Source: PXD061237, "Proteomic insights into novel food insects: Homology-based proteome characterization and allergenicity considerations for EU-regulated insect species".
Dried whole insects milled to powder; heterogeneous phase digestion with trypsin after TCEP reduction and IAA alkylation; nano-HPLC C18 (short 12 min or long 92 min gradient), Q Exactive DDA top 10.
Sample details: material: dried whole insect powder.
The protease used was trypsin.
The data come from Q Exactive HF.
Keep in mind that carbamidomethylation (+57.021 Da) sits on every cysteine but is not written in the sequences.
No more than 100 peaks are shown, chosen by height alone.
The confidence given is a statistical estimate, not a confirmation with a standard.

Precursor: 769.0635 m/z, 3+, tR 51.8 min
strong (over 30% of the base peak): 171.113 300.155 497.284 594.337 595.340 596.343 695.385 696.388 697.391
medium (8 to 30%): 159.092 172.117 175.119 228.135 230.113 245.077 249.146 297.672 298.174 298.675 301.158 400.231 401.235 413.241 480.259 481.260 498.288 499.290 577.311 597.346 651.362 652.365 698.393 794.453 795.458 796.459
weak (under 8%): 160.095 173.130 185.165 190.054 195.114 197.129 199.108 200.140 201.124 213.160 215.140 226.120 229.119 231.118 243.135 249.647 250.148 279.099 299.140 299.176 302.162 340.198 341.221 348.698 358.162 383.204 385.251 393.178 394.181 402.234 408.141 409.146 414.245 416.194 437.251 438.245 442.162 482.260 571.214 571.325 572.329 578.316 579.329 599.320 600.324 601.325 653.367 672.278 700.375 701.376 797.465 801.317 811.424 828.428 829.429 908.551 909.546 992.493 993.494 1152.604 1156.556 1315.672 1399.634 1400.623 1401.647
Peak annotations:
  175.119 y1+ +R
  400.231 y3+ +PQ
  497.284 y4+ +P
  249.146 y4++
  594.337 y5+ +P
  297.672 y5++
  695.385 y6+ +T
  794.453 y7+ +V
  171.113 b2+ +AV
  300.155 b3+ +E
  413.241 b4+ +L
  599.320 b5+ +W
  828.428 b7+ +TQ
  383.204 y3-NH3+
  480.259 y4-NH3+
  577.311 y5-NH3+
  571.325 a5+
  173.130 int. VT-CO
  185.165 int. LV-CO
  195.114 int. PP
  199.108 int. TP
  201.124 int. VT
  213.160 int. LV
  215.140 int. EL-CO
  226.120 int. PQ
  229.119 int. VE
  230.113 int. TQ
  243.135 int. EL
  245.077 int. DE
  279.099 int. YD
  358.162 int. DEL
  393.178 int. TQY
  408.141 int. YDE
  416.194 int. WTQ
  442.162 int. YYD
  159.092 W immonium
  160.095 W immonium 13C
  172.117 b2+ 13C
  231.118 int. TQ 13C
  301.158 b3+ 13C
  302.162 b3+ 13C2
  414.245 b4+ 13C
  498.288 y4+ 13C
  499.290 y4+ 13C2
Likeliest peptide: AVELWTQYYDELVTPPPQR [99%]
Modified residues: none | Error: +11.3 ppm | Intensity explained: 52% | Precursor neutral mass: 2304.169 Da | Stretches of unproven order: A1-V2, T6-Q7, Y8-L12, P17-Q18